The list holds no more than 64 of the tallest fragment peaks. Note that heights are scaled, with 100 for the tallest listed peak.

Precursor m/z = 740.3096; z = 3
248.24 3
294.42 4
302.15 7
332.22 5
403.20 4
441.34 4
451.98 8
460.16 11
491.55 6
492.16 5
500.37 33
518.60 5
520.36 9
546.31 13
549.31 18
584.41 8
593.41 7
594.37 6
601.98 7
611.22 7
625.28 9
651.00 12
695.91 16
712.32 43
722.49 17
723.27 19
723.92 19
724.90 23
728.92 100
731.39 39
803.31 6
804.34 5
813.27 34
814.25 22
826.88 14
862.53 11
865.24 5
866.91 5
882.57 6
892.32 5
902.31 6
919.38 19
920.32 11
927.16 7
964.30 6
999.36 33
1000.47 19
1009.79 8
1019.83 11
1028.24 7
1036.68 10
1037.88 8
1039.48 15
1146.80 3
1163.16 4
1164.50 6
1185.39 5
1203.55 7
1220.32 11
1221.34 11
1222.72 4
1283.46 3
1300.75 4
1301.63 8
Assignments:
| m/z | ion |
|---|---|
| 248.24 | y2 |
| 549.31 | y5 |
| 712.32 | y6 |
| 813.27 | y7 |
| 999.36 | y8 |
| 500.37 | y8 2+ |
| 1185.39 | y10 |
| 593.41 | y10 2+ |
| 651.00 | y11 2+ |
| 728.92 | y13 2+ |
| 919.38 | b8 |
| 460.16 | b8 2+ |
| 546.31 | b10 2+ |
| 1220.32 | b11 |
| 1036.68 | b18 2+ |
| 302.15 | y3-NH3 |
| 584.41 | y10-H2O 2+ |
| 1283.46 | y11-NH3 |
| 403.20 | b3-NH3 |
| 803.31 | b7-NH3 |
| 902.31 | b8-NH3 |
| 826.88 | b14-H2O 2+ |
| 814.25 | y7 M+1 |
| 920.32 | b8 M+1 |
| 1000.47 | y8 M+1 |
Likeliest peptide: [Carbamidomethyl]-QYANDNGVDGEWTYDDATK 40%; alternatively QYAND[Carbamidomethyl]NGVDGEWTYDDATK 25%
The site of the modification is ambiguous.

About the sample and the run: The sample analysed here came from Mus musculus. Conditions of this sample: material: bone marrow-derived macrophages; extract: antibody immunoprecipitate, in-gel trypsin/LysC digest. Enzyme used for proteolysis: trypsin. These spectra were measured on Q Exactive. Expect fragment mass errors of up to 0.5 m/z.